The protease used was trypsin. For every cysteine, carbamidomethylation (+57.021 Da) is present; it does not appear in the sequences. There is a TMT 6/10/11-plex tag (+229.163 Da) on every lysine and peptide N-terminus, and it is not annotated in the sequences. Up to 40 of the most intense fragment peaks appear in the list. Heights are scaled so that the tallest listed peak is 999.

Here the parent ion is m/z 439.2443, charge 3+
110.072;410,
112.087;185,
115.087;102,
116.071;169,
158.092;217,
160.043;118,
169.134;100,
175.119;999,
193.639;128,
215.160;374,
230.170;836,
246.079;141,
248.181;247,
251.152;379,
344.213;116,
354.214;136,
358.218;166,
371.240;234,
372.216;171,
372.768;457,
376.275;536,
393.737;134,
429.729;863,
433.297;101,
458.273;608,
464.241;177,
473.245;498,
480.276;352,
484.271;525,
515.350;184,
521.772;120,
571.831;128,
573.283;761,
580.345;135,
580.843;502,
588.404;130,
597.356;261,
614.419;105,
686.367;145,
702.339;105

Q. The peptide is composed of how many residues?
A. The peptide has 9 residues.

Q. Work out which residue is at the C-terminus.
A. Arginine, written R.

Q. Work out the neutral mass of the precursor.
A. Subtract 1.00728 from the m/z and multiply the result by 3: 1314.711 Da.

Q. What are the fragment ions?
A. 175.119: y1 +R, 371.240: y3 +PV, 458.273: y4 +S, 702.339: y6 +ED, 193.639: b1++ +R, 251.152: b2++ +D, 372.216: b4++ +LE, 429.729: b5++ +D, 473.245: b6++ +S, 521.772: b7++ +P, 158.092: y1-NH3, 354.214: y3-NH3, 484.271: b2-NH3, 597.356: b3-NH3, 464.241: b6-H2O++, 112.087: immonium R-NH3, 230.170: intact tag

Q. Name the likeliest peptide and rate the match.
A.
1) RDLEDSPVR (confidence 0.99)

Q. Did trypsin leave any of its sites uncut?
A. Yes, 1; the enzyme did not cut after R1.

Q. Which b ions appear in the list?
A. b1, b2, b4, b5, b6 and b7.

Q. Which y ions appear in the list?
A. y1, y3, y4 and y6.

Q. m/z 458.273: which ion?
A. The peak at m/z 458.273 comes from y4, that is, the last 4 residues (SPVR), charge 1+.